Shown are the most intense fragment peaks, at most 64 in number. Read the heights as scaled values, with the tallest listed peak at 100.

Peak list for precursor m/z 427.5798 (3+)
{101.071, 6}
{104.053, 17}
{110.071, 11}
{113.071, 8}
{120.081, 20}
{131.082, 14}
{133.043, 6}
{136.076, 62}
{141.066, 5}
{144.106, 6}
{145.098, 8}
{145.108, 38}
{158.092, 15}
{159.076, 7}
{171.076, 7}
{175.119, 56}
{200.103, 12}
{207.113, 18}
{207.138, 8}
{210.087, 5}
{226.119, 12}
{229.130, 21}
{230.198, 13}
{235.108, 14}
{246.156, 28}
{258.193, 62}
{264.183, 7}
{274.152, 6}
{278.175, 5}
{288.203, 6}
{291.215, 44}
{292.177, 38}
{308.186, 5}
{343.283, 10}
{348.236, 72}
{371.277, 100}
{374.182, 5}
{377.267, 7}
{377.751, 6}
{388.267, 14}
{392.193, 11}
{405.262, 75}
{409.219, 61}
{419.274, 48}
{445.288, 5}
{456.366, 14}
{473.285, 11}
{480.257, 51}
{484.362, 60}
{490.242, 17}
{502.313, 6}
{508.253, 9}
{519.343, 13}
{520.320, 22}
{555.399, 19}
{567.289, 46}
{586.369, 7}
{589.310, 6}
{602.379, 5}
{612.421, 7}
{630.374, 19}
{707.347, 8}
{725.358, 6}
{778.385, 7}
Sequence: (itraq4)-FIPQMTAGK(itraq4) - 99%
Molecular formula: C53[13C]6H97N13[15N]2O14S | Calculated monoisotopic mass: 1279.7202 Da | Share of listed intensity explained: 32% | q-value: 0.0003 | Source protein: Long-chain specific acyl-CoA dehydrogenase, mitochondrial (Acadl, P51174) | Organism: Mus musculus | Stretches of unproven order: none
Ions assigned:
{101.071, 6} = immonium Q
{104.053, 17} = immonium M
{110.071, 11} = unassigned
{113.071, 8} = unassigned
{120.081, 20} = immonium F
{131.082, 14} = unassigned
{133.043, 6} = unassigned
{136.076, 62} = unassigned
{141.066, 5} = unassigned
{144.106, 6} = unassigned
{145.098, 8} = unassigned
{145.108, 38} = intact tag
{158.092, 15} = unassigned
{159.076, 7} = unassigned
{171.076, 7} = unassigned
{175.119, 56} = unassigned
{200.103, 12} = unassigned
{207.113, 18} = unassigned
{207.138, 8} = unassigned
{210.087, 5} = unassigned
{226.119, 12} = unassigned
{229.130, 21} = unassigned
{230.198, 13} = unassigned
{235.108, 14} = unassigned
{246.156, 28} = unassigned
{258.193, 62} = unassigned
{264.183, 7} = a1
{274.152, 6} = unassigned
{278.175, 5} = unassigned
{288.203, 6} = unassigned
{291.215, 44} = y1
{292.177, 38} = b1
{308.186, 5} = unassigned
{343.283, 10} = unassigned
{348.236, 72} = y2
{371.277, 100} = unassigned
{374.182, 5} = unassigned
{377.267, 7} = a2
{377.751, 6} = unassigned
{388.267, 14} = unassigned
{392.193, 11} = unassigned
{405.262, 75} = b2
{409.219, 61} = unassigned
{419.274, 48} = y3
{445.288, 5} = unassigned
{456.366, 14} = unassigned
{473.285, 11} = unassigned
{480.257, 51} = unassigned
{484.362, 60} = unassigned
{490.242, 17} = unassigned
{502.313, 6} = b3
{508.253, 9} = unassigned
{519.343, 13} = unassigned
{520.320, 22} = y4
{555.399, 19} = unassigned
{567.289, 46} = unassigned
{586.369, 7} = unassigned
{589.310, 6} = unassigned
{602.379, 5} = a4
{612.421, 7} = unassigned
{630.374, 19} = b4
{707.347, 8} = unassigned
{725.358, 6} = unassigned
{778.385, 7} = unassigned

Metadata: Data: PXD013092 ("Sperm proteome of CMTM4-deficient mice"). The sample originates from Mus musculus. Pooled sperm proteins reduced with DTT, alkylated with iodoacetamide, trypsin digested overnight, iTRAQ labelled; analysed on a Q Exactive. Sample details: material: sperm; itraq mix: Cmtm4 knockout and wild type. Protease for the digest: trypsin. Data acquired on Q Exactive.